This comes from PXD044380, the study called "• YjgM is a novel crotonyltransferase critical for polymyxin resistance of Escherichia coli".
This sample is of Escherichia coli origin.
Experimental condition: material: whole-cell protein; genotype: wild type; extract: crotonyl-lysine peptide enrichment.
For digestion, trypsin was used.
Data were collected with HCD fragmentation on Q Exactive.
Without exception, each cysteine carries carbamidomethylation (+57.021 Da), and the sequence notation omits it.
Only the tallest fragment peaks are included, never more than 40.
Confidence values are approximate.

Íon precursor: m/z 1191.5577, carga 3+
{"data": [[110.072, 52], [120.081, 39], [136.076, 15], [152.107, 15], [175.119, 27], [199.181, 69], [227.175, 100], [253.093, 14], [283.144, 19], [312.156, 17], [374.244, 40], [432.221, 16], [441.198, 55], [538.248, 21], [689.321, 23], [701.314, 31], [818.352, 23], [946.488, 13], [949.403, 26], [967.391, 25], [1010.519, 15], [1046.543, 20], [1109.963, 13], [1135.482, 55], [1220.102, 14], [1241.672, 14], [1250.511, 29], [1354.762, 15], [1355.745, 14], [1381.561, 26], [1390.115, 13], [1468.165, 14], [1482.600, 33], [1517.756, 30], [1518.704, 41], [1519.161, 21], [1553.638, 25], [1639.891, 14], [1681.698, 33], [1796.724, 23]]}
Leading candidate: ILFYTGVNHK(cr)IGEVHDGAATMDWMEQEQER [0.99]
PTMs: crotonylation on K10
Theoretical neutral mass: 3571.6500 Da
Precursor error: +0.3 ppm
Explained intensity: 71%
Backbone bonds with an ion: 18 of 29
Species: Escherichia coli
Precursor neutral mass: 3571.651 Da
Stretches of unproven order: Y4-T5, G6-V7, N8-K10, G12-V14, G17-A18, M24-E25, Q26-E27, Q28-E29
Interpreted peaks:
- 110.072: Imm-H
- 120.081: Imm-F
- 136.076: Imm-Y
- 175.119: y1
- 199.181: a2
- 227.175: b2
- 253.093: int(HD)
- 374.244: b3
- 432.221: y3
- 689.321: y5
- 946.488: b16^2
- 949.403: y7
- 967.391: y16^2
- 1010.519: b18^2
- 1109.963: y19^2
- 1135.482: y8
- 1241.672: b10
- 1250.511: y9
- 1354.762: b11
- 1381.561: y10
- 1390.115: y23^2
- 1468.165: y25^2
- 1482.600: y11
- 1553.638: y12
- 1639.891: b14
- 1681.698: y14
- 1796.724: y15